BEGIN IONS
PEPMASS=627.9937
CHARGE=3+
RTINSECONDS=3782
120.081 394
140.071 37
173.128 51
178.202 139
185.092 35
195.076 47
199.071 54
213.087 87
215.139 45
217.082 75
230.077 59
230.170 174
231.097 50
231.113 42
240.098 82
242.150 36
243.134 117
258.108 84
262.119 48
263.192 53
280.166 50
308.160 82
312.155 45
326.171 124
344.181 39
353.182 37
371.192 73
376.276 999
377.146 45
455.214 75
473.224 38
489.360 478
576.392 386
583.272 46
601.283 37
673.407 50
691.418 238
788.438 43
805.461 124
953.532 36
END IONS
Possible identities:
* ETLEQLSEFNDSLK(+229.16) | 99%
Chemical formula: C79[13C]4H133N18[15N]O30; Theoretical neutral mass: 1880.9570 Da; Intensity explained: 87%; Protein: Protein LZIC (Lzic, Q8K3C3); Protein positions: 48-61; Taxon: Mus musculus; Neutral mass: 1880.959 Da; Order taken from the database: E1-T2, L6-F9
Identified fragments:
* 120.081 = imm(F)
* 199.071 = internal SE-H2O
* 213.087 = b2-H2O
* 215.139 = internal TL
* 217.082 = internal SE
* 230.077 = internal ND
* 230.170 = whole tag
* 231.097 = b2
* 240.098 = internal EQ-H2O
* 242.150 = internal QL
* 243.134 = internal LE
* 258.108 = internal EQ
* 262.119 = internal FN
* 326.171 = b3-H2O
* 344.181 = b3
* 353.182 = internal LEQ-H2O
* 371.192 = internal LEQ
* 376.276 = y1
* 377.146 = internal FND
* 455.214 = b4-H2O
* 473.224 = b4
* 489.360 = y2
* 576.392 = y3
* 583.272 = b5-H2O
* 601.283 = b5
* 673.407 = y4-H2O
* 691.418 = y4
* 788.438 = y5-NH3
* 805.461 = y5

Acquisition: The sample was sourced from Mus musculus. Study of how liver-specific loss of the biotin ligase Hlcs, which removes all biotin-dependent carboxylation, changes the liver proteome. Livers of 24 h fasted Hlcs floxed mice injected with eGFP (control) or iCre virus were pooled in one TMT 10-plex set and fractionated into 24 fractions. Sample conditions: run type: fraction series; material: liver; genotype: Hlcs floxed; time: 24 h fasted; tmt mix: eGFP-injected control and iCre-injected Hlcs liver knockout; fraction: 23. Digested with trypsin. Acquisition details: instrument Orbitrap Fusion Lumos, fragmentation HCD.